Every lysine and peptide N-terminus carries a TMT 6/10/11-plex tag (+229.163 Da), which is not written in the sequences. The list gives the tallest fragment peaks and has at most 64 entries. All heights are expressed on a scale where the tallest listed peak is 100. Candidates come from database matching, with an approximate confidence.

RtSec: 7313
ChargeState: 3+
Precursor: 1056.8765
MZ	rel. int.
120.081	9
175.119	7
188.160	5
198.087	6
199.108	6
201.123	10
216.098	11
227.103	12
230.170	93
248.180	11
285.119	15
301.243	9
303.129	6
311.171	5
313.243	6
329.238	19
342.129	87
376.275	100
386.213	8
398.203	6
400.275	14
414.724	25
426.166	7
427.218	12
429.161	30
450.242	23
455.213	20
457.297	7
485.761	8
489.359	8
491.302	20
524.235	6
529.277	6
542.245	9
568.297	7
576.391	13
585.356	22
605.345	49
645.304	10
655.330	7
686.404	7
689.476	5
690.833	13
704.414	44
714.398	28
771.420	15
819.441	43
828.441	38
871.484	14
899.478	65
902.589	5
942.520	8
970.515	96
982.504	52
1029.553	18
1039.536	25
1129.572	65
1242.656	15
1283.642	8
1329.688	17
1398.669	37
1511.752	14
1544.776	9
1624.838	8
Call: VAGQEGGAASPEDLLSQSIFYDVNDK (prob. 99%)
Formula: C133[13C]8H220N32[15N]2O48; Precursor error: +1.5 ppm; Backbone bonds with an ion: 22 of 25; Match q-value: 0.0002; Protein's organism: Drosophila melanogaster; Neutral mass: 3167.608 Da
Fragment assignments: Imm-F (120.081), internal-SQ-H2O (198.087), internal-PE-CO (199.108), internal-LS (201.123), internal-SQ (216.098), internal-PE (227.103), intact tag (230.170), internal-SQS-H2O (285.119), a1 (301.243), internal-SQS (303.129), b1 (329.238), internal-PED (342.129), y1 (376.275), b2 (400.275), internal-FYD (426.166), internal-SPED (429.161), internal-PEDL (455.213), b3 (457.297), y2 (491.302), internal-PEDLL (568.297), b4 (585.356), y3 (605.345), internal-PEDLLS (655.330), y4-H2O (686.404), y4 (704.414), b5 (714.398), b6 (771.420), y5 (819.441), b7 (828.441), a8 (871.484), b8 (899.478), a9 (942.520), b9 (970.515), y6 (982.504), b10-H2O (1039.536), y7 (1129.572), y8 (1242.656), b12 (1283.642), y9 (1329.688), b13 (1398.669), b14 (1511.752), y11 (1544.776), b15 (1624.838)

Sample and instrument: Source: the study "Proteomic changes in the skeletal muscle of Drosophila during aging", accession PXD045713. Derived from Drosophila melanogaster. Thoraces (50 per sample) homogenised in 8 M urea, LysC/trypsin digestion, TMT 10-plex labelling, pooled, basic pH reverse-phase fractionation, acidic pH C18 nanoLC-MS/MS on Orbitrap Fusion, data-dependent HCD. Recorded for this sample: run type: fraction series; strain: w1118; material: thorax (skeletal muscle), male; mixed conditions: age 1 week and 8 weeks; fraction: 15. enzyme=trypsin. Fragment spectra were generated by HCD and measured on Orbitrap Fusion.